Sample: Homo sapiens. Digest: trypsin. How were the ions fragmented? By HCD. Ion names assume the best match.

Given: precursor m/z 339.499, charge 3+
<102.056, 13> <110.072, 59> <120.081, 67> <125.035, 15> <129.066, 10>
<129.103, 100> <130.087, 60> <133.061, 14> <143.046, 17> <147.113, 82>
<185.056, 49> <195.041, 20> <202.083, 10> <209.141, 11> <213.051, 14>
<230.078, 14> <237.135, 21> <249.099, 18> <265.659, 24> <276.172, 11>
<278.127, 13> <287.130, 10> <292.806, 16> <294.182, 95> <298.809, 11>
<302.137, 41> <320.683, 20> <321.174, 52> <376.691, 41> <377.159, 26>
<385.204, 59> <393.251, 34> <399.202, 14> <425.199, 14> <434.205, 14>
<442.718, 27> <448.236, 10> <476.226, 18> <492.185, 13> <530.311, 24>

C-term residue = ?
K (lysine).

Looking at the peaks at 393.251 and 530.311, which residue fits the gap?
Between the peaks lies a gap of 137.060, matching histidine (H), for which the residue mass is 137.059.

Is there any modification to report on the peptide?
Negative.

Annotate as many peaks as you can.
y1 +K 147.113; y2 +F 294.182; y3 +V 393.251; y4 +H 530.311; y4(2+) 265.659; b2 +DN 230.078; y1-H2O 129.103; y1-NH3 130.087; y2-H2O 276.172; y5-NH3(2+) 321.174; y6-H2O(2+) 385.204; y7-NH3(2+) 442.718; b2-NH3 213.051; a2 202.083; internal HV-CO 209.141; internal HV 237.135; imm. E 102.056; imm. H 110.072; imm. F 120.081

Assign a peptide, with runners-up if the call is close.
DNEQHVFK, very strong, 99%

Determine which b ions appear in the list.
b2.

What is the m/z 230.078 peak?
Ion b2 is the peak at m/z 230.078: the first 2 residues (DN), charge 1+.

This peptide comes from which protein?
Complement factor B (CFB, P00751), residues 447 to 454.